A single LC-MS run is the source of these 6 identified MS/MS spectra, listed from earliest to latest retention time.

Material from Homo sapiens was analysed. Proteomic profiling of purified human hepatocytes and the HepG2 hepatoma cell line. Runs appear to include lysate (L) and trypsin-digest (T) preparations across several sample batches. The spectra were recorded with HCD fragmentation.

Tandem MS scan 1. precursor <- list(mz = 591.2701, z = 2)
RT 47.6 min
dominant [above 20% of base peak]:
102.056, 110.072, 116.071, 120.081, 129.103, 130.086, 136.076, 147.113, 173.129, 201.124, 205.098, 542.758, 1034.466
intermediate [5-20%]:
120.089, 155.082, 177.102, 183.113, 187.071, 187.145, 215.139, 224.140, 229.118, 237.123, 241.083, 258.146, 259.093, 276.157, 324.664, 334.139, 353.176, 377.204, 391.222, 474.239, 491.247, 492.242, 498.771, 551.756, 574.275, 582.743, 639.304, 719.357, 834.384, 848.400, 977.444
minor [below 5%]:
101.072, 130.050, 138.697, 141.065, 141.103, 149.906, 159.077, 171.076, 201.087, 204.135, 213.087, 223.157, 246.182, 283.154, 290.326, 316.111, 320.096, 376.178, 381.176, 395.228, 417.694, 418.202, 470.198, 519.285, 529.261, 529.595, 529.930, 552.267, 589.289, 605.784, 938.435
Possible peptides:
#1 FGEEEVNTEK (confidence 99%)
Formula: C50H76N12O21; Intensity explained: 47%
Fragment ions:
  102.056 imm(E)
  120.081 imm(F)
  129.103 y1-H2O
  130.086 y1-NH3
  147.113 y1
  177.102 a2
  205.098 b2
  258.146 y2-H2O
  276.157 y2
  334.139 b3
  377.204 y3
  491.247 y4
  719.357 y6
  848.400 y7
  977.444 y8
  1034.466 y9

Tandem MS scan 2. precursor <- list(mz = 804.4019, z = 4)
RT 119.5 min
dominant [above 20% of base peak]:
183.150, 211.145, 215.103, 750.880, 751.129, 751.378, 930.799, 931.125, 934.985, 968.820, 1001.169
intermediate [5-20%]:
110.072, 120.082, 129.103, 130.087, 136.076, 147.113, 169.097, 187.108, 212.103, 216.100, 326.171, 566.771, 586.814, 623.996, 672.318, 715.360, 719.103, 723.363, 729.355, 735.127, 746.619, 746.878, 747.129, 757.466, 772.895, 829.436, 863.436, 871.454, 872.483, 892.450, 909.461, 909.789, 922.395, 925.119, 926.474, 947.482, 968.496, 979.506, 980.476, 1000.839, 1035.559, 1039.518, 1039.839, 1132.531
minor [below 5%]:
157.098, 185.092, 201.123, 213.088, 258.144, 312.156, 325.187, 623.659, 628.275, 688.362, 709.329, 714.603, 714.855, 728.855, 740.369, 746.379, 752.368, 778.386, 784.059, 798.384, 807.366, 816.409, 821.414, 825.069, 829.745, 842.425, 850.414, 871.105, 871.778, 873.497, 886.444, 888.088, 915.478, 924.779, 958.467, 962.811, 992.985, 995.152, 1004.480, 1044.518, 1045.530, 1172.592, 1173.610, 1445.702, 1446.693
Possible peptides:
#1 VDPLDSTSRIM[Oxidation]DPNIVGSEHYDVARGVQK (confidence 99%)
Formula: C136H220N40O48S; Intensity explained: 53%
Fragment ions:
  110.072 imm(H)
  129.103 y1-H2O
  130.087 y1-NH3
  136.076 imm(Y)
  147.113 y1
  187.108 a2
  215.103 b2
  258.144 y2-NH3
  312.156 b3
  325.187 int PNI
  326.171 int DPL
  586.814 y10++
  623.659 y17+++
  623.996 y17+++ M+1
  714.855 y13-NH3++
  715.360 y13-NH3++ M+1
  723.363 y13++
  750.880 y27++++
  751.129 y27++++ M+1
  751.378 y27++++ M+2
  757.466 y7
  772.895 y14++
  829.436 y15++
  829.745 y22+++
  863.436 y23+++
  872.483 y8
  892.450 y24+++
  926.474 y17-NH3++
  930.799 y25+++
  934.985 y17++
  968.496 y26+++
  1000.839 y27+++
  1001.169 y27+++ M+1
  1035.559 y9
  1445.702 y13

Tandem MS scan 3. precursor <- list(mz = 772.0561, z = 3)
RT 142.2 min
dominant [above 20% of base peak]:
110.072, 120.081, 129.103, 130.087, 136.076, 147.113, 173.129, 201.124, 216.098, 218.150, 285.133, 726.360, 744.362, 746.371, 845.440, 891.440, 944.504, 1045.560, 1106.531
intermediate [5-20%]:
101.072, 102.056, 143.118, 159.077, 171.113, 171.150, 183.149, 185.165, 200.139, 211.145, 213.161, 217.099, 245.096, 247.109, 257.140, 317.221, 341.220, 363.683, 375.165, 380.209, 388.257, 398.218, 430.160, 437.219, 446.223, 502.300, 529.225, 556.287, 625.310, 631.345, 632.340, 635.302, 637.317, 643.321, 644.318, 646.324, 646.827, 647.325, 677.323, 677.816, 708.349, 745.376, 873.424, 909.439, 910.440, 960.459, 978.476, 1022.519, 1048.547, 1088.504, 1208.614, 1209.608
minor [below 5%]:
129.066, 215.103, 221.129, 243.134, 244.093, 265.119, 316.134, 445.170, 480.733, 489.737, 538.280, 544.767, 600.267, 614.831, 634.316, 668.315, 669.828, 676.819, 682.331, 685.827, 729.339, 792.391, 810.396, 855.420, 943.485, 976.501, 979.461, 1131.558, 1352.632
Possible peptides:
#1 HFLGTSTFSQYTVVDENAVAK (confidence 99%)
Formula: C104H156N26O34; Intensity explained: 72%
Fragment ions:
  101.072 imm(Q)
  102.056 imm(E)
  110.072 imm(H)
  120.081 imm(F)
  129.103 y1-H2O
  130.087 y1-NH3
  136.076 imm(Y)
  143.118 int LG-CO
  147.113 y1
  159.077 int GT
  171.113 int LG
  200.139 y2-H2O
  201.124 y2-NH3
  215.103 int VD
  216.098 int SQ
  218.150 y2
  244.093 int EN
  247.109 int YT-H2O
  257.140 a2
  265.119 int YT
  285.133 b2
  317.221 y3
  363.683 b7-H2O++
  380.209 b3-H2O
  388.257 y4
  398.218 b3
  430.160 int DENA
  437.219 b8-H2O++
  446.223 b8++
  480.733 b9-H2O++
  489.737 b9++
  502.300 y5
  538.280 b5-H2O
  544.767 b10-H2O++
  556.287 b5
  625.310 b6-H2O
  631.345 y6
  635.302 b11++
  643.321 b6
  676.819 b12-H2O++
  685.827 b12++
  726.360 b7-H2O
  729.339 y7-NH3
  744.362 b7
  746.371 y7
  845.440 y8
  873.424 b8-H2O
  891.440 b8
  944.504 y9
  960.459 b9-H2O
  978.476 b9
  1045.560 y10
  1088.504 b10-H2O
  1106.531 b10
  1208.614 y11
  1209.608 y11 M+1
  1352.632 b12-H2O

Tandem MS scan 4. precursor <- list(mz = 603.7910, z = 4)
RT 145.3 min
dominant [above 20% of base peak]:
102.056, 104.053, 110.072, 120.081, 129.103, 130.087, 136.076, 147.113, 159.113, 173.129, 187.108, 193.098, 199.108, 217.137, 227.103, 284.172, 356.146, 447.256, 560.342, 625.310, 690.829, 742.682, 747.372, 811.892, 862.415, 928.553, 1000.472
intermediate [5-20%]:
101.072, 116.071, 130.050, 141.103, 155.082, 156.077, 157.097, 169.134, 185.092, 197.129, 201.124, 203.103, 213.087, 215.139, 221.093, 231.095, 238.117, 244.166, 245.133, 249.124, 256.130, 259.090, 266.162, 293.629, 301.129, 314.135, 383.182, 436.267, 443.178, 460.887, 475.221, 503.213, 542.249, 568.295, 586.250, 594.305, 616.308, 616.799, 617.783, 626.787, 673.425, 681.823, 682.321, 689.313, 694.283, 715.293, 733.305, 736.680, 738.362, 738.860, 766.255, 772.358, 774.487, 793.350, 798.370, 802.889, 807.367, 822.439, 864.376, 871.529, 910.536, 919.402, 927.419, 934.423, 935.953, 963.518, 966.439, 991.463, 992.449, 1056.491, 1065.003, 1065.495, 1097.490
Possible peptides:
#1 VSPEEFTEIMNQREQFYHK (confidence 99%)
Formula: C107H158N28O34S; Intensity explained: 68%
Fragment ions:
  101.072 imm(Q)
  102.056 imm(E)
  104.053 imm(M)
  110.072 imm(H)
  120.081 imm(F)
  129.103 y1-H2O
  130.087 y1-NH3
  136.076 imm(Y)
  147.113 y1
  157.097 int SP-CO
  159.113 a2
  185.092 int SP
  187.108 b2
  199.108 int PE-CO
  217.137 int IM-CO
  227.103 int PE
  245.133 int IM
  249.124 int FT
  266.162 y2-H2O
  284.172 y2
  301.129 int YH
  314.135 int SPE
  356.146 int PEE
  443.178 int SPEE
  460.887 y10+++
  475.221 int TEIM
  503.213 int PEEF
  542.249 b5
  594.305 y4
  616.308 y9-H2O++
  616.799 y9-NH3++
  625.310 y9++
  681.823 y10-H2O++
  682.321 y10-NH3++
  689.313 b6
  690.829 y10++
  733.305 int PEEFTE
  738.362 y11-H2O++
  738.860 y11-NH3++
  742.682 y17+++
  747.372 y11++
  772.358 b7-H2O
  802.889 y12-H2O++
  811.892 y12++
  862.415 y13++
  919.402 b8
  935.953 y14++
  991.463 y15-H2O++
  1000.472 y15++

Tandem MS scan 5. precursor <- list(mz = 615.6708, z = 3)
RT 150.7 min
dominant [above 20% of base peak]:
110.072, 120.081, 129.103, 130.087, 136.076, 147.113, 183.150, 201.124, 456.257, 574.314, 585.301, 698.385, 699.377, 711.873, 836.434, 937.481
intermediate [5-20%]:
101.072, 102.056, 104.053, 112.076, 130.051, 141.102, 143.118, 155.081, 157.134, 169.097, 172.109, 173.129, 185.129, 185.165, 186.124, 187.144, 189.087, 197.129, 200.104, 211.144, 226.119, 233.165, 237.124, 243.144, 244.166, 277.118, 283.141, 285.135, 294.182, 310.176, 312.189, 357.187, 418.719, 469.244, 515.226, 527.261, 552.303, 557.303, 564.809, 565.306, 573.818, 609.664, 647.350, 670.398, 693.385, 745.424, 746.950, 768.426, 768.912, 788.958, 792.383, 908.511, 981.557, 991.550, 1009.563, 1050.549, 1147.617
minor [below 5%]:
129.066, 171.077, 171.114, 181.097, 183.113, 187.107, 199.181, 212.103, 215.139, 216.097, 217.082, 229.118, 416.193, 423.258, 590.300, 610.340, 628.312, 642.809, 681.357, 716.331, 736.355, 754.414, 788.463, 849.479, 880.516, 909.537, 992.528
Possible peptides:
#1 REAVELPLTHFELYK (confidence 99%)
Formula: C86H133N21O24; Intensity explained: 74%
Fragment ions:
  102.056 imm(E)
  110.072 imm(H)
  120.081 imm(F)
  129.103 y1-H2O
  130.087 y1-NH3
  136.076 imm(Y)
  143.118 int AV-CO
  147.113 y1
  171.114 int AV
  183.150 int LP-CO
  187.144 int LT-CO
  197.129 int LT-H2O
  201.124 int VE-CO
  211.144 int LP
  215.139 int LT
  229.118 int VE
  277.118 int FE
  285.135 int HF
  310.176 y2
  357.187 b3
  418.719 y6++
  423.258 y3
  456.257 b4
  469.244 y7++
  515.226 int THFE
  527.261 int HFEL
  552.303 y4
  557.303 a5
  564.809 b10-H2O++
  565.306 b10-NH3++
  573.818 b10++
  574.314 y9++
  585.301 b5
  609.664 precursor-H2O+++
  647.350 b11++
  681.357 b6-NH3
  698.385 b6
  699.377 y5
  711.873 b12++
  836.434 y6
  908.511 b8
  937.481 y7
  991.550 b9-H2O
  1009.563 b9
  1147.617 y9

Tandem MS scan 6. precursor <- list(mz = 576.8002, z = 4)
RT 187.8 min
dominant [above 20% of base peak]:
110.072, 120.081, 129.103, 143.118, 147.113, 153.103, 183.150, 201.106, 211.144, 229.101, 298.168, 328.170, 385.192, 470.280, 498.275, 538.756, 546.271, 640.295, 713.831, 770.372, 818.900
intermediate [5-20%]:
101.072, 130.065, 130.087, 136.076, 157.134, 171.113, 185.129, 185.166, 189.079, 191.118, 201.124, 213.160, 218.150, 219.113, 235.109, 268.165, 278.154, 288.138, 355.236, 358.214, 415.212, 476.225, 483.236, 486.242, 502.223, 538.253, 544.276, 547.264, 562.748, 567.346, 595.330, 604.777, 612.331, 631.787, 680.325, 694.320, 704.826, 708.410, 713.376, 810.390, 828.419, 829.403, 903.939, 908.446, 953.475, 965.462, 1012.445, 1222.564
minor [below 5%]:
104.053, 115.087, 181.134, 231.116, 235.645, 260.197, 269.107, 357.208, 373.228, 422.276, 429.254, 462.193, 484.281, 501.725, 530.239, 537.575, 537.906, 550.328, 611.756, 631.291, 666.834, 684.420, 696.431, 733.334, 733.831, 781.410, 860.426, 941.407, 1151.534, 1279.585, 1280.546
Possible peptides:
#1 GIPMVGIPLFADQHDNIAHMK (confidence 99%)
Formula: C103H162N28O28S2; Intensity explained: 79%
Fragment ions:
  101.072 imm(Q)
  104.053 imm(M)
  110.072 imm(H)
  120.081 imm(F)
  129.103 y1-H2O
  130.087 y1-NH3
  143.118 a2
  147.113 y1
  153.103 b2-H2O
  157.134 int IA-CO
  171.113 b2
  183.150 int IP-CO
  185.129 int IA
  191.118 int FA-CO
  201.106 int PM-CO
  211.144 int IP
  219.113 int FA
  229.101 int PM
  231.116 int MV
  268.165 b3
  269.107 int HM
  278.154 y2
  288.138 int MVG
  328.170 int PMV
  358.214 int PLF
  385.192 int PMVG
  415.212 y3
  470.280 a5
  476.225 y12+++
  483.236 y8++
  498.275 b5
  538.253 y9-H2O++
  538.756 y9-NH3++
  544.276 int PLFAD
  546.271 y14+++
  547.264 y9++
  595.330 int PMVGIP
  604.777 y10++
  631.291 y11-H2O++
  631.787 y11-NH3++
  640.295 y11++
  704.826 y12-H2O++
  713.376 y6
  713.831 y12++
  770.372 y13++
  810.390 y7-H2O
  818.900 y14++
  965.462 y8
  1279.585 y11